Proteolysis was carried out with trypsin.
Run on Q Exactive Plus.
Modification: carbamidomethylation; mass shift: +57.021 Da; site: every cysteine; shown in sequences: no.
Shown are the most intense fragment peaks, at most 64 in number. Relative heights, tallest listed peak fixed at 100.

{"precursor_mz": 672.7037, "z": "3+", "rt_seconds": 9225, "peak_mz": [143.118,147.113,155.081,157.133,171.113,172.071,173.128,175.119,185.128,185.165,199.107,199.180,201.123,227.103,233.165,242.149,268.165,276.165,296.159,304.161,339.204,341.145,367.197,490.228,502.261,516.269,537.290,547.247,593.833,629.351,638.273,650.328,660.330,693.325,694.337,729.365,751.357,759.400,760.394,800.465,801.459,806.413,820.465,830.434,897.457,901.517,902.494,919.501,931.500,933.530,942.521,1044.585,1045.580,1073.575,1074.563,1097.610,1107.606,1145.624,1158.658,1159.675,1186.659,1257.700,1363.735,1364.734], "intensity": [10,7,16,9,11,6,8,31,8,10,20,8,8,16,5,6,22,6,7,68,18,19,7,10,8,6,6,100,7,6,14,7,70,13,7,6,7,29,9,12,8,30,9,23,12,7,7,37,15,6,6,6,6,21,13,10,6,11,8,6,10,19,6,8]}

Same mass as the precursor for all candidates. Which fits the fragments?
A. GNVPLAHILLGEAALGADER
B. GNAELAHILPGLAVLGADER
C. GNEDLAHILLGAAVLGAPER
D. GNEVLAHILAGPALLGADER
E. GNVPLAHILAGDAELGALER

B, which is GNAELAHILPGLAVLGADER.

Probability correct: 99%
Fragment matches: {"547.247": "y5", "660.330": "y6", "304.161": "y2", "919.501": "b9", "175.119": "y1", "806.413": "b8", "759.400": "y7", "830.434": "y8", "268.165": "int. LPG", "1073.575": "b11", "1257.700": "b13", "339.204": "int. PGLA", "155.081": "int. PG", "693.325": "b7", "171.113": "int. GL", "490.228": "y4", "1186.659": "b12", "143.118": "int. GL-CO", "157.133": "int. LA-CO", "185.128": "int. LA", "1158.658": "a12", "593.833": "b12 2+", "537.290": "b11 2+", "172.071": "b2", "629.351": "b13 2+", "1045.580": "a11", "242.149": "int. GLA"}